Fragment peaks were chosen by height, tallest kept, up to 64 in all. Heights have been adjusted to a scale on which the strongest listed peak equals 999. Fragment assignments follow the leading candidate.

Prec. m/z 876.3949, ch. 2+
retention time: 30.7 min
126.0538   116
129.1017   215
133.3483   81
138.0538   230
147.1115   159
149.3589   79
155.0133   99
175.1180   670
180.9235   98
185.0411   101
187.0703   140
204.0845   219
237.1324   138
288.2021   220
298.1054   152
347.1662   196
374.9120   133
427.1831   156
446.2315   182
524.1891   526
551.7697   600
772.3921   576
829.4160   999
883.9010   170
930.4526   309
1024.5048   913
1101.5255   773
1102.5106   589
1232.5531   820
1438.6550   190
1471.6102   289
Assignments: y1+ (175.1180); y3+ (347.1662); y4+ (446.2315); y8+ (772.3921); y9+ (829.4160); y10+ (930.4526); y12+ (1101.5255); y13+ (1232.5531); b2+ (187.0703); b3-NH3+ (298.1054)
Hits:
1. GEQGFMGNTGPTGAVGDR isolated at M+1, probability 0.90
Formula: C71H111N23O27S
Bonds covered: 9 of 17
Protein match: Collagen alpha-2(IV) chain (COL4A2, P08572)
Taxon: Homo sapiens
Measured neutral mass: 1750.775 Da (M+1 peak)
Residues the ladder does not order: G1-E2, Q3-F5, G7-N8, P11-A14, G16-D17

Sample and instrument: Sampled organism(s): Homo sapiens. The sample: material: urine; method: MStern blot, Q Exactive, 75 min gradient, DDA. Digestion protease: trypsin. The fragments were produced by HCD.